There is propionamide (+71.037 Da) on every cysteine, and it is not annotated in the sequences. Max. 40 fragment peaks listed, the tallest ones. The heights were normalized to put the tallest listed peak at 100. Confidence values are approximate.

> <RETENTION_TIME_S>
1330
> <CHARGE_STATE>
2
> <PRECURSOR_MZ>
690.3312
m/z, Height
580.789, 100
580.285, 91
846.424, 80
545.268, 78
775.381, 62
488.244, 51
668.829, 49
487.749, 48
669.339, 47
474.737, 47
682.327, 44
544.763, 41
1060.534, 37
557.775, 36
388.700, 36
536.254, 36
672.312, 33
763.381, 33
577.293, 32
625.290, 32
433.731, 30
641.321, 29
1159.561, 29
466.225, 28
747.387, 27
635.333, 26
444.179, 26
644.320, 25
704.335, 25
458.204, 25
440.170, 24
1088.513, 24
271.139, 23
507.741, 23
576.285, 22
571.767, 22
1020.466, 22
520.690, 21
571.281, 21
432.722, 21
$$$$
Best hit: NPHVQQAAQNAAM, near certain
PTMs: none
Formula: C56H90N20O19S
Calculated monoisotopic mass: 1378.6412 Da
Precursor mass error: +4.8 ppm
Protein match: Secretory carrier-associated membrane protein 5 (SCAMP5, Q8TAC9)
Protein positions: 197-209
Organism: Homo sapiens
Termini: one end was not made by the enzyme
Interpreted peaks:
  271.14 internal-QAA
  487.75 b9²⁺
  536.25 b10-NH3²⁺
  544.76 b10²⁺
  571.28 b11-H2O²⁺
  571.77 b11-NH3²⁺
  576.29 b5
  580.29 b11²⁺
  580.79 b11²⁺ 13C
  704.34 b6
  747.39 a7
  775.38 b7
  846.42 b8
  1088.51 b10
  1159.56 b11

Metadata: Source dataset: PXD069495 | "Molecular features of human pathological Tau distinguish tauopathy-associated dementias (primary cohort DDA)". The material is from Homo sapiens. Sample details: material: cerebral cortex; clinical group: chronic traumatic encephalopathy; extract: sarkosyl-insoluble fraction. Proteolysis was carried out with trypsin. The mass spectrometer used for acquisition was timsTOF Pro.